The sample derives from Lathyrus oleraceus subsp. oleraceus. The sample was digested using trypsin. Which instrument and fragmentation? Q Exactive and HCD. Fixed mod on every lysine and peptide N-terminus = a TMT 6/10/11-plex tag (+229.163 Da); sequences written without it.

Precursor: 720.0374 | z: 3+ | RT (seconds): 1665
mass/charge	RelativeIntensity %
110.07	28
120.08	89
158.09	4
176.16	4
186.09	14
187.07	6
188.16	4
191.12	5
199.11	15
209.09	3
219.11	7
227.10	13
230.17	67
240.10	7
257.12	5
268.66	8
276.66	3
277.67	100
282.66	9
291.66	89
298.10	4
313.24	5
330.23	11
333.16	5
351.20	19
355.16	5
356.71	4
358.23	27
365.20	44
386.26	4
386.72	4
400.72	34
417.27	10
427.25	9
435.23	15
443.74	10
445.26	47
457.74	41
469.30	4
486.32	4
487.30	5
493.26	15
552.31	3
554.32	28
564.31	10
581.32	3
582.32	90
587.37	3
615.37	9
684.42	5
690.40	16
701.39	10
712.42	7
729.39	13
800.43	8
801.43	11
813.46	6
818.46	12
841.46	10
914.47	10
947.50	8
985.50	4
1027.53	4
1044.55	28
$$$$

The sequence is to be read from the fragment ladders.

The precursor appears at m/z 720.0374 with charge 3+; its neutral mass is 2157.090 Da.

Beginning at water plus a proton (19.018), read the y ions from the C-terminus:
y ion 690.40: +671.38 = an unresolved gap
y ion 818.46: +128.06 = Q
y ion 947.50: +129.04 = E
y ion 1044.55: +97.05 = P
From the last y ion up to MH+: 1113.55 = an unresolved gap

b series | from N-terminus | start H+ (1.007):
b1 358.23: +357.22 = Q with the terminal +229.16
b2 445.26: +87.03 = S
b3 582.32: +137.06 = H
b4 729.39: +147.07 = F
b5 800.43: +71.04 = A
b6 914.47: +114.04 = N
b7 985.50: +71.03 = A

Joining the ladders at b 985.50 and y 1044.55: 129.05 = E

These singly charged ions give only part of the sequence: QSHFANAEPEQ[671.38 Da].

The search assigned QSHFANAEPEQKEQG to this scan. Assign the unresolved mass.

671.38 Da is K(tmt)EQG, whose residues add up to 671.381.
The whole peptide comes to 2157.086 Da, against 2157.090 measured.

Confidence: 0.99
Ion assignments:
690.40: y4
818.46: y5
947.50: y6
1044.55: y7
358.23: b1
445.26: b2
582.32: b3
291.66: b3^2
729.39: b4
365.20: b4^2
800.43: b5
400.72: b5^2
914.47: b6
457.74: b6^2
985.50: b7
493.26: b7^2
186.09: y2-H2O
187.07: y2-NH3
801.43: y5-NH3
1027.53: y7-NH3
427.25: b2-H2O
564.31: b3-H2O
282.66: b3-H2O^2
330.23: a1
417.27: a2
554.32: a3
701.39: a4
191.12: internal-FA-CO
199.11: internal-EP-CO
209.09: internal-EP-H2O
219.11: internal-FA
227.10: internal-EP
257.12: internal-ANA
333.16: internal-FAN
355.16: internal-PEQ
469.30: internal-KE-H2O
486.32: internal-QK
487.30: internal-KE
615.37: internal-EQK
712.42: internal-PEQK
841.46: internal-PEQKE
110.07: imm H
120.08: imm F
230.17: tag ion